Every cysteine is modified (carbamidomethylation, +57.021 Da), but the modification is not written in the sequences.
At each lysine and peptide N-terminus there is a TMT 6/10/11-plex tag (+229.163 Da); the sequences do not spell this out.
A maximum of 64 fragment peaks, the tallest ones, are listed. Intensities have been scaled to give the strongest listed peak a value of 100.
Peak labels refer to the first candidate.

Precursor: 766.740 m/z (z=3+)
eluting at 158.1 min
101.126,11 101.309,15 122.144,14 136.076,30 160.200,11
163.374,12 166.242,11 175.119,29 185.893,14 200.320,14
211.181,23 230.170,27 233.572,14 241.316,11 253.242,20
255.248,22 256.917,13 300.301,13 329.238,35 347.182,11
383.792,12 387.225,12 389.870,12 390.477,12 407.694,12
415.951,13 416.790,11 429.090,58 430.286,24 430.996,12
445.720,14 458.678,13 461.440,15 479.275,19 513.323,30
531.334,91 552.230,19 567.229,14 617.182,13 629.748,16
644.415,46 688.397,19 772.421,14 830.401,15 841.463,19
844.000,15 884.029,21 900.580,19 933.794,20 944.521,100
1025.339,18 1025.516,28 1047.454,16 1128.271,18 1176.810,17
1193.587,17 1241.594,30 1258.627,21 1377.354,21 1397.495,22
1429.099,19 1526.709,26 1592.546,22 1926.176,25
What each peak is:
| m/z | ion |
|---|---|
| 175.119 | y1 |
| 688.397 | y6 |
| 1025.516 | y9 |
| 1241.594 | y11 |
| 1526.709 | y14 |
| 329.238 | b1 |
| 430.286 | b2 |
| 531.334 | b3 |
| 644.415 | b4 |
| 944.521 | b7 |
| 513.323 | b3-H2O |
| 387.225 | internal SSVL |
| 136.076 | imm(Y) |
| 230.170 | tag ion |
ID: VTTLQGDITDYSSVLEATR (confidence 99%)
Mods: only the fixed ones | Chemical formula: C96[13C]4H165N24[15N]O36 | Cleavages seen: 10 of 18 | From protein: Hydroxy-delta-5-steroid dehydrogenase, 3 beta- and steroid delta-isomerase (A0A3Q2E282) | Protein's organism: Cyprinodon variegatus

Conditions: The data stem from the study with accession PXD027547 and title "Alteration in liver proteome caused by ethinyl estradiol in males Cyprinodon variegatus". Sample species: Cyprinodon variegatus. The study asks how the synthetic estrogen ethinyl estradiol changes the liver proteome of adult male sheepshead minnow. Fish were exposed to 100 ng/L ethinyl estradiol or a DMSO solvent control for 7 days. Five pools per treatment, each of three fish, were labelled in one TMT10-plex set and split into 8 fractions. Recorded for this sample: run type: fraction series; material: liver; sex: male; TMT mix: 5 ethinyl estradiol 100 ng/L pools and 5 solvent control (DMSO) pools; time: 7 days exposure. The peptides come from proteins digested with trypsin. For these measurements the instrument was LTQ Orbitrap Elite.